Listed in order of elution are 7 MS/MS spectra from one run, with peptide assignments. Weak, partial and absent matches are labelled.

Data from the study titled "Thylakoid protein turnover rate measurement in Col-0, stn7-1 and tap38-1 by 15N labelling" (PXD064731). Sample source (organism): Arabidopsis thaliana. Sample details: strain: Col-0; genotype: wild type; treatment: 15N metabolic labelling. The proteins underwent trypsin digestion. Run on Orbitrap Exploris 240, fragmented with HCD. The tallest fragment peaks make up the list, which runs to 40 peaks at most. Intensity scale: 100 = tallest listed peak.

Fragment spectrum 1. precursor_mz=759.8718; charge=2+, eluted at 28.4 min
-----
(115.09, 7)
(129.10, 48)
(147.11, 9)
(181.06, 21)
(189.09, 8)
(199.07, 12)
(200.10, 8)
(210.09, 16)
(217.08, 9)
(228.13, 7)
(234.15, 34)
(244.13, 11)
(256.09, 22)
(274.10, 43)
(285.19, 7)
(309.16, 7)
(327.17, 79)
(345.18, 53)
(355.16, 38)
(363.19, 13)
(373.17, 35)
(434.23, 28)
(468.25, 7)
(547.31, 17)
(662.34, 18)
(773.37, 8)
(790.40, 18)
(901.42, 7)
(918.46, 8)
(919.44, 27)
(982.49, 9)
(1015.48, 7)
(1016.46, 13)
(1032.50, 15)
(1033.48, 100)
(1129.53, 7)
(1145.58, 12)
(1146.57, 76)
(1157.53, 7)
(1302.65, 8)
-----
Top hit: ESGVINEQN(deam)LAESK
Probability: 50%
Also possible: ESGVINEQN(deam)IAESK (50%)
Neutral mass: 1517.729 Da
What each peak is under the best match: 1033.48 -> y9; 1146.57 -> y10; 345.18 -> y3-H2O; 129.10 -> y1-H2O; 274.10 -> b3; 355.16 -> b4-H2O; 373.17 -> b4; 234.15 -> y2; 434.23 -> y4; 919.44 -> y8; 256.09 -> b3-H2O; 790.40 -> y7; 662.34 -> y6; 547.31 -> y5; 363.19 -> y3; 1016.46 -> y9-NH3; 199.07 -> b2-H2O; 244.13 -> int SGV; 147.11 -> y1; 217.08 -> b2; 1302.65 -> y12; 773.37 -> y7-NH3; 189.09 -> a2; 1015.48 -> y9-H2O; 228.13 -> int IN; 1129.53 -> y10-NH3; 901.42 -> y8-H2O; 468.25 -> b5-H2O

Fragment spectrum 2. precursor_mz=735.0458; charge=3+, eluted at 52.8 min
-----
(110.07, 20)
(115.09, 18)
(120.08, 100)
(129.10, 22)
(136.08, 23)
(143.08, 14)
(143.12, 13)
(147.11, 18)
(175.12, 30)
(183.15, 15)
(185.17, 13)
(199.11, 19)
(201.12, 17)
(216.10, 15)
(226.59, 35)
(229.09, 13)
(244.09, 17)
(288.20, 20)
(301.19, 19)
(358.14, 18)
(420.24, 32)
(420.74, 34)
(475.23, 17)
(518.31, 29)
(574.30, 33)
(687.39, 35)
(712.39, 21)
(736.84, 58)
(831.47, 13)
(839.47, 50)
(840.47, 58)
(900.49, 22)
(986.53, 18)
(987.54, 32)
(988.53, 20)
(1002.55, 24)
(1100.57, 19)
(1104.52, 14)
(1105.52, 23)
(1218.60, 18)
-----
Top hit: AAQDQPHENLIFPEEVLPR
Probability: 80%
Also possible: another sequence or form (20%)
Neutral mass: 2202.116 Da
What each peak is: 120.08 -> Imm-F; 839.47 -> y7; 420.74 -> y7++ isotope; 420.24 -> y7++; 175.12 -> y1; 900.49 -> y15-H2O++; 110.07 -> Imm-H; 986.53 -> y8; 115.09 -> a2; 143.08 -> b2; 1104.52 -> b10

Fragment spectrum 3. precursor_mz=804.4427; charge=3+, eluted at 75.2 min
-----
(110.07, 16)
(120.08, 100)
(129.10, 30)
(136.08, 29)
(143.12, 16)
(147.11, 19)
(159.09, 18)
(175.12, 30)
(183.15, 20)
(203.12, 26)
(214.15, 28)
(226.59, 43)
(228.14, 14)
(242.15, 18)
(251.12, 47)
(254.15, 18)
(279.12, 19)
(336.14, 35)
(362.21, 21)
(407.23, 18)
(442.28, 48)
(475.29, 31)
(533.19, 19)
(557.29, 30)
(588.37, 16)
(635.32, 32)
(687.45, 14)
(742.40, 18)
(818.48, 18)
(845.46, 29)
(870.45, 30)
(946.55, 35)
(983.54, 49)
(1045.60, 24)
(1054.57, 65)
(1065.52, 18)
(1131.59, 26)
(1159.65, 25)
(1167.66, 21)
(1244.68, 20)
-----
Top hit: RSVYEPLQTGLIAID(-h2o)SMIPIGR
Probability: 30%
Also possible: RSVYEPLQTGLIAIDS(-h2o)MIPIGR (10%); another sequence or form (60%)
Neutral mass: 2410.306 Da
What each peak is under the best match: 1054.57 -> y10; 983.54 -> y9; 442.28 -> y4; 635.32 -> b5; 870.45 -> y8; 175.12 -> y1; 557.29 -> b10-H2O++; 136.08 -> Imm-Y; 845.46 -> b7; 1131.59 -> b10; 1167.66 -> y11; 1244.68 -> b11

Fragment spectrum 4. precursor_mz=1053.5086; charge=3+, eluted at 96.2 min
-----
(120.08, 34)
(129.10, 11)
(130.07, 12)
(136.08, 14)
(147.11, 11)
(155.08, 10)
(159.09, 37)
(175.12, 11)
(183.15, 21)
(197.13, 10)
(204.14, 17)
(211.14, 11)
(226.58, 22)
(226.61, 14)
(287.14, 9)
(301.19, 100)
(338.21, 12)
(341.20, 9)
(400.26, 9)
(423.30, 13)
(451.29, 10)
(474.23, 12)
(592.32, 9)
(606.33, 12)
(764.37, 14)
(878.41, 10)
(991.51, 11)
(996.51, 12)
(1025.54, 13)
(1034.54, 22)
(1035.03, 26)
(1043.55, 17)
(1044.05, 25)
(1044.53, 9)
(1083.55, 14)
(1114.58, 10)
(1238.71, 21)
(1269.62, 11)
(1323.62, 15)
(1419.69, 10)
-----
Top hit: GPIEN(deam)LFDHLADPVANNAWSYATNFVPGK
Probability: 35%
Also possible: GPIENLFDHLADPVANN(deam)AWSYATNFVPGK (15%); GPIENLFDHLADPVAN(deam)NAWSYATNFVPGK (15%); another sequence or form (35%)
Neutral mass: 3157.504 Da
What each peak is under the best match: 301.19 -> y3; 159.09 -> Imm-W; 120.08 -> Imm-F; 183.15 -> int PI-CO; 204.14 -> y2; 1323.62 -> b12; 136.08 -> Imm-Y; 1083.55 -> y10; 996.51 -> y9; 147.11 -> y1; 1269.62 -> y11; 211.14 -> int PI; 129.10 -> y1-H2O; 197.13 -> int PV; 155.08 -> b2; 400.26 -> y4; 287.14 -> int ATN

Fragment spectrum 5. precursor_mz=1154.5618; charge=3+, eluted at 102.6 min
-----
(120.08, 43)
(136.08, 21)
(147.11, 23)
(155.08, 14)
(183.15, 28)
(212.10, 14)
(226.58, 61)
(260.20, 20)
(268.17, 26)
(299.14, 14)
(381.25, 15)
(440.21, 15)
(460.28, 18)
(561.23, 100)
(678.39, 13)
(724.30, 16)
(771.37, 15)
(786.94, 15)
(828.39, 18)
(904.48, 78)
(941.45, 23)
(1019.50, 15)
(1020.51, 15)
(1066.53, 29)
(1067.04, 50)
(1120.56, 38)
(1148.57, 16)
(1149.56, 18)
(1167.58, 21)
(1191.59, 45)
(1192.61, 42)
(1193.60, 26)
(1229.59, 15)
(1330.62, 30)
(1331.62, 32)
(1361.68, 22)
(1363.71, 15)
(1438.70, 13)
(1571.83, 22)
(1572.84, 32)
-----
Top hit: GDGPLGEAEDLLYPGGSFDPLGLATDPEAFAELK
Probability: 90%
Modified residues: none | Explained intensity: 70% | Neutral mass: 3460.664 Da | Specificity: one end was not made by the enzyme
What each peak is: 561.23 -> int PGGSFD; 904.48 -> y8; 1067.04 -> y21++ isotope; 1191.59 -> y11; 120.08 -> Imm-F; 1120.56 -> y10; 1331.62 -> b13 isotope; 1572.84 -> y15 isotope; 1330.62 -> b13; 1066.53 -> y21++; 268.17 -> int GPL; 147.11 -> y1; 1361.68 -> y13; 1571.83 -> y15; 136.08 -> Imm-Y; 260.20 -> y2; 1149.56 -> b12-H2O; 460.28 -> y4; 1148.57 -> parent-H2O+++; 381.25 -> int PLGL; 1019.50 -> y9; 440.21 -> b5; 299.14 -> int PGGS; 155.08 -> int GP; 212.10 -> int PGG; 678.39 -> y6

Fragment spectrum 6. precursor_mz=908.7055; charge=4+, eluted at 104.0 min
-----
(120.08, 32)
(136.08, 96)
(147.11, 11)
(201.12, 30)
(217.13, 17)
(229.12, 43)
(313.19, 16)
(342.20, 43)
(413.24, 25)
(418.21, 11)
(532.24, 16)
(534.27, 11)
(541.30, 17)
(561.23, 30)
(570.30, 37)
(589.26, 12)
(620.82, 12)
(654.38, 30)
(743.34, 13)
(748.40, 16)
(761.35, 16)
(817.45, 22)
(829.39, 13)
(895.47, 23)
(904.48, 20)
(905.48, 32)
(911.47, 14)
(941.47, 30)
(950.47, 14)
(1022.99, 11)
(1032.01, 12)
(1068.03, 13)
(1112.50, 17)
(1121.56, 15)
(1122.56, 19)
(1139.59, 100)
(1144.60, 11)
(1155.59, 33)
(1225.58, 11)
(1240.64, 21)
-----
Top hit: not identified
Neutral mass: 3630.793 Da

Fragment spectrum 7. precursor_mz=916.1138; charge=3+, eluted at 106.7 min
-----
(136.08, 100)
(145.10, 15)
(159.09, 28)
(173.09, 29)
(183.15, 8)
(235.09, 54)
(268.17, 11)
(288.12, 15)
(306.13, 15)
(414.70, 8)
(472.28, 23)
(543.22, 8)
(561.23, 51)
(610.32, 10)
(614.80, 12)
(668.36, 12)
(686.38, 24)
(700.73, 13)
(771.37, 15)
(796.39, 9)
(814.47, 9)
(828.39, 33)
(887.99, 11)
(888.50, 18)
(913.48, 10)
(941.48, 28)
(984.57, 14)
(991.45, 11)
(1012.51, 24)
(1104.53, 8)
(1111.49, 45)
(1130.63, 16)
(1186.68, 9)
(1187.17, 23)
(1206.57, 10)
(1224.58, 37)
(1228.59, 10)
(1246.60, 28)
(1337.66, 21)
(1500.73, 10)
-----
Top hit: VAGDGPLGEAEDLLYPGGSFDPLGLATD
Probability: 90%
Modified residues: none | Explained intensity: 60% | Neutral mass: 2745.320 Da | Specificity: one end was not made by the enzyme
What each peak is: 136.08 -> Imm-Y; 235.09 -> y2; 561.23 -> int PGGSFD; 1111.49 -> b12; 1224.58 -> b13; 173.09 -> int AT; 1246.60 -> y13; 686.38 -> y7; 1337.66 -> b14; 145.10 -> int AT-CO; 288.12 -> y3-H2O; 306.13 -> y3; 668.36 -> y7-H2O; 268.17 -> int GPL; 1206.57 -> b13-H2O; 1228.59 -> y13-H2O; 1500.73 -> b15; 610.32 -> b7; 796.39 -> b9